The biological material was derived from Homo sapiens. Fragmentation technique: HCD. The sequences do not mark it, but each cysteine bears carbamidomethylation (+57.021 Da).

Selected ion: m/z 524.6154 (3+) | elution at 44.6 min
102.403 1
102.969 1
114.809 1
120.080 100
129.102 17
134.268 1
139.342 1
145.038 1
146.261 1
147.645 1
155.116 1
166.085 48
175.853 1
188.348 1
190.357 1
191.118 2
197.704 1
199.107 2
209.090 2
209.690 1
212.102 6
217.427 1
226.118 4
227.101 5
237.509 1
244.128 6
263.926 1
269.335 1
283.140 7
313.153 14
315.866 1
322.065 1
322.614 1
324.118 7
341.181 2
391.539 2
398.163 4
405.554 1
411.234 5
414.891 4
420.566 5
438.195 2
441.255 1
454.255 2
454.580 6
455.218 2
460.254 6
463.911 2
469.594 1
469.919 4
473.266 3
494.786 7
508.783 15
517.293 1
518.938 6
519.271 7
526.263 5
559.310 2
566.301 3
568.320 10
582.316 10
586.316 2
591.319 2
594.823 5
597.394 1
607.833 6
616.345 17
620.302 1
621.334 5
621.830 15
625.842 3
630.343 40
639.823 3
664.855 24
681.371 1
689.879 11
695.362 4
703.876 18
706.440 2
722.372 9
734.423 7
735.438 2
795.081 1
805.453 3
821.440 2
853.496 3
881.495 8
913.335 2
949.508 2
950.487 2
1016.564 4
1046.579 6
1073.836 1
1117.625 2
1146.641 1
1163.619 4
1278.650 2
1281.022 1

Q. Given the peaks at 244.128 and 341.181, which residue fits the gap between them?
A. Gap of 97.053 observed, consistent with residue mass 97.053 for proline (P).

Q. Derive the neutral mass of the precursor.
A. 1570.824 Da, i.e. (m/z − 1.00728) × 3.

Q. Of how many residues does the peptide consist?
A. Length: 14 residues.

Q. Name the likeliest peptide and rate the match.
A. KDPNAPKRPPSAFF
Conf.: 99%

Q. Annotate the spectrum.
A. {"imm. F": 120.080, "y1+": 166.085, "PN internal": 212.102, "b2-H2O+": 226.118, "b2-NH3+": 227.101, "b2+": 244.128, "PNA internal": 283.140, "y2+": 313.153, "b3+": 341.181, "DPNA internal": 398.163, "NAPK internal": 411.234, "b4-NH3+": 438.195, "b8++": 454.255, "b4+": 455.218, "parent-NH3+++": 518.938, "parent-NH3+++ isotope": 519.271, "b5+": 526.263, "y10++": 559.310, "b11-NH3++": 586.316, "b11++": 594.823, "b12-H2O++": 621.334, "b12-NH3++": 621.830, "b12++": 630.343, "y12++": 664.855, "b13-NH3++": 695.362, "b13++": 703.876, "y13++": 722.372, "y7+": 821.440, "y8+": 949.508, "y9+": 1046.579, "y10+": 1117.625}

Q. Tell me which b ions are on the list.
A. b2, b3, b4, b5, b8, b11, b12 and b13.

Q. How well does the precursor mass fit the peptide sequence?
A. Expected m/z 524.6158; deviation -0.8 ppm.

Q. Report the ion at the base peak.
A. The signal at m/z 120.080 is annotated imm. F: the immonium ion of phenylalanine.